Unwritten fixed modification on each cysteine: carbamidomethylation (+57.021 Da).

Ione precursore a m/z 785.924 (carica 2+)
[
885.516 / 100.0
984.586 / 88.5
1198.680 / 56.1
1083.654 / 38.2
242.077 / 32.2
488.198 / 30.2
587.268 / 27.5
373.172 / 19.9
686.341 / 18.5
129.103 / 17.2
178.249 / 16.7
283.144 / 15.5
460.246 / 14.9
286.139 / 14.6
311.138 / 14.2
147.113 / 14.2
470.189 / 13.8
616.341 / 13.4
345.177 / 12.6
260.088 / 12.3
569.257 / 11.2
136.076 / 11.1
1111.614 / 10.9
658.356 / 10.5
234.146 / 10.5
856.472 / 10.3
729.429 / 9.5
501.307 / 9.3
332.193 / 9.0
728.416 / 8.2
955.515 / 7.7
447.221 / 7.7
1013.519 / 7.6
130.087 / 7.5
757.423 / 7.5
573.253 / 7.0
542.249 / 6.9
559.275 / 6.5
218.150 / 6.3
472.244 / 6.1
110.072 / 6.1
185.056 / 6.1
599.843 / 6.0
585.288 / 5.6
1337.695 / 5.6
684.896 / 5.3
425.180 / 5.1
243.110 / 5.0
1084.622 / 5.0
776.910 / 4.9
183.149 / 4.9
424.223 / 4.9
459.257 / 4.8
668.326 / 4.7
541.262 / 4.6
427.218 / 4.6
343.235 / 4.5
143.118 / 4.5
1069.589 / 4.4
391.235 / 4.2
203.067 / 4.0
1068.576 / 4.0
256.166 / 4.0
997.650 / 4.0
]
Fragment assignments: 885.516 [y8], 984.586 [y9], 1198.680 [y11], 1083.654 [y10], 242.077 [b3-H2O], 488.198 [b5], 587.268 [b6], 373.172 [b4], 686.341 [b7], 129.103 [y1-H2O], 460.246 [y4], 286.139 [int GLD], 147.113 [y1], 470.189 [b5-H2O], 616.341 [y5], 345.177 [y3-H2O], 260.088 [b3], 569.257 [b6-H2O], 1111.614 [b11], 234.146 [y2], 729.429 [y6], 728.416 [y14++], 955.515 [b10], 130.087 [y1-NH3], 559.275 [a6], 185.056 [b2-H2O], 599.843 [y11++], 1337.695 [b13], 684.896 [y13++], 668.326 [b7-H2O], 203.067 [b2], 256.166 [int VVG]
Hits:
1. DSGLDVVVGLRPESK | 99%
Matched intensity: 74%
Bonds covered: 12 of 14

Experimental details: organism=Moorella thermoacetica ATCC 39073. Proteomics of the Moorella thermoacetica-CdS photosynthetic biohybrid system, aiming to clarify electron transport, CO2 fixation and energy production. Conditions of this sample: strain: ATCC 39073. The proteins underwent trypsin digestion. Which instrument and fragmentation? Orbitrap Fusion Lumos and HCD.